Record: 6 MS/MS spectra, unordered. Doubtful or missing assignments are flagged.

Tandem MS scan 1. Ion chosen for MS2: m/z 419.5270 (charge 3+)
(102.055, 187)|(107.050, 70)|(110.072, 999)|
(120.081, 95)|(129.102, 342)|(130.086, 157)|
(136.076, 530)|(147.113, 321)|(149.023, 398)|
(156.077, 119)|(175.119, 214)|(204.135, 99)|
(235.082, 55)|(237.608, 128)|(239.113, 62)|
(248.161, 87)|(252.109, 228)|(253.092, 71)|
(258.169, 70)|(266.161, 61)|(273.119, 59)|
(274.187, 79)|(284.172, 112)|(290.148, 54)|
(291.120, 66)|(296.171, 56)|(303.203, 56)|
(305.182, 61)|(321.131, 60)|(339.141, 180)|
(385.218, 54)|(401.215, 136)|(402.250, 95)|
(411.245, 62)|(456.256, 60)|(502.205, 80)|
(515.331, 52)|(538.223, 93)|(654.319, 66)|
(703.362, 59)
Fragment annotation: no ion series assigned
Leading candidate: not identified

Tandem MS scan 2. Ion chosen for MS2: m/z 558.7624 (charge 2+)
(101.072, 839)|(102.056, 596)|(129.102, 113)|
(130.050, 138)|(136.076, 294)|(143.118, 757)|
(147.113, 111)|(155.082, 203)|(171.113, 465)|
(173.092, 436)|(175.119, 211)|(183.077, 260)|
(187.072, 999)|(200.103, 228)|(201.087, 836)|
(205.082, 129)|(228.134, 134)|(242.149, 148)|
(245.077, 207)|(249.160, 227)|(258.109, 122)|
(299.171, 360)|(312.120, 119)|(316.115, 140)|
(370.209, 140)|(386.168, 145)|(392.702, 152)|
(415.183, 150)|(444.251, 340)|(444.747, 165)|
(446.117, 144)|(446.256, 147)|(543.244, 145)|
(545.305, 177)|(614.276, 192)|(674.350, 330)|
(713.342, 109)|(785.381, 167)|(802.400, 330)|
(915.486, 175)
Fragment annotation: no ion series assigned
Leading candidate: unassigned

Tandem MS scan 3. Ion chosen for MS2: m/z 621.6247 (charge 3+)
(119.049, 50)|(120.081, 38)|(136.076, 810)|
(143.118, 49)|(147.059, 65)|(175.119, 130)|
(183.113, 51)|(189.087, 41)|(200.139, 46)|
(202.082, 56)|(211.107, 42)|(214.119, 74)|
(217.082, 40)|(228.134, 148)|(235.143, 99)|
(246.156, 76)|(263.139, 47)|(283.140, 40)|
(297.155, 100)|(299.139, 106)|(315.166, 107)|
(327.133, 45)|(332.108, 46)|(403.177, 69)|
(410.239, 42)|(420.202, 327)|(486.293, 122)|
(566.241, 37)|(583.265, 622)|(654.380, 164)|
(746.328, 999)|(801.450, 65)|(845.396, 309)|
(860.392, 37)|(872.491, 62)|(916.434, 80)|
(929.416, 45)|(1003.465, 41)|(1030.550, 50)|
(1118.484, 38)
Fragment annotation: no ion series assigned
Leading candidate: not identified

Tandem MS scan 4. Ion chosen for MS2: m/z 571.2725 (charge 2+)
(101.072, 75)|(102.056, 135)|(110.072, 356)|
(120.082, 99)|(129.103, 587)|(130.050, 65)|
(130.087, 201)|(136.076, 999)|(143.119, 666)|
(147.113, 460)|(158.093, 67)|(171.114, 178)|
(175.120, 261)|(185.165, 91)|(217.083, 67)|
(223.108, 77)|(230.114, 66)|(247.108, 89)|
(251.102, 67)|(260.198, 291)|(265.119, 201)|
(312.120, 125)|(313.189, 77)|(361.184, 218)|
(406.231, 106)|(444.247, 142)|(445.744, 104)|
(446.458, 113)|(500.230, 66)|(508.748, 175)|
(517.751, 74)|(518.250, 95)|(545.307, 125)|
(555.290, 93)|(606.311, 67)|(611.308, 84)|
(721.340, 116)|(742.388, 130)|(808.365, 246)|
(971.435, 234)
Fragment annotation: no ion series assigned
Leading candidate: none found

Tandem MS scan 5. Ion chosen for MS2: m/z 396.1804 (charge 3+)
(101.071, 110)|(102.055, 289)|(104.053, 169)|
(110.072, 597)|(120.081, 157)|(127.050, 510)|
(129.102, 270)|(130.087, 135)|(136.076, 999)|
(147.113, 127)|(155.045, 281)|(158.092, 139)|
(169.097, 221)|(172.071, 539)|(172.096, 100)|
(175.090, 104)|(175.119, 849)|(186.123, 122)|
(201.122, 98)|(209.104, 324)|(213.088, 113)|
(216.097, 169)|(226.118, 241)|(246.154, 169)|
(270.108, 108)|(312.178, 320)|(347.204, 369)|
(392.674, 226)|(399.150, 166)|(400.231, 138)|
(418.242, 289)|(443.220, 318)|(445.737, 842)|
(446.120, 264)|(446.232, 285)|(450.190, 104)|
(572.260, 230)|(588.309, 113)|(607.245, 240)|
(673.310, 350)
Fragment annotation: no ion series assigned
Leading candidate: not identified

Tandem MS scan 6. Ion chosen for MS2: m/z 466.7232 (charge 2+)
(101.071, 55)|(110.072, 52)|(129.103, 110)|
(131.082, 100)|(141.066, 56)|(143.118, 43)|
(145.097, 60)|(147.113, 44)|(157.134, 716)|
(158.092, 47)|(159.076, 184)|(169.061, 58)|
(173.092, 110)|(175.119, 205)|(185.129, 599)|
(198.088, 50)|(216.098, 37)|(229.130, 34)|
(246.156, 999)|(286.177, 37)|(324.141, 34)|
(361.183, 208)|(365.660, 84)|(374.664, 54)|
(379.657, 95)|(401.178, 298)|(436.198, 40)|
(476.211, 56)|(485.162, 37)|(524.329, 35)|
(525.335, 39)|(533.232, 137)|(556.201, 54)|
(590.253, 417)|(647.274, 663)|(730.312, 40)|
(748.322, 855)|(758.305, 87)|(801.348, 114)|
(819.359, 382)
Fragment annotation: 748.32: y6, 157.13: a2, 647.27: y5, 185.13: b2, 819.36: y7, 401.18: y7-H2O²⁺, 801.35: y7-H2O, 173.09: int. AT, 129.10: y1-H2O, 365.66: y6-H2O²⁺, 145.10: int. AT-CO, 374.66: y6²⁺, 147.11: y1, 730.31: y6-H2O, 286.18: b3, 324.14: y5²⁺
Leading candidate: IATTT[Phospho]FAK - uncertain; alternatively IATT[Phospho]TFAK - uncertain

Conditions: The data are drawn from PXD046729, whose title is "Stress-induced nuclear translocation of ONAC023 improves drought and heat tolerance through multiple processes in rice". Derived from Oryza sativa. For these measurements the instrument was LTQ Orbitrap Velos.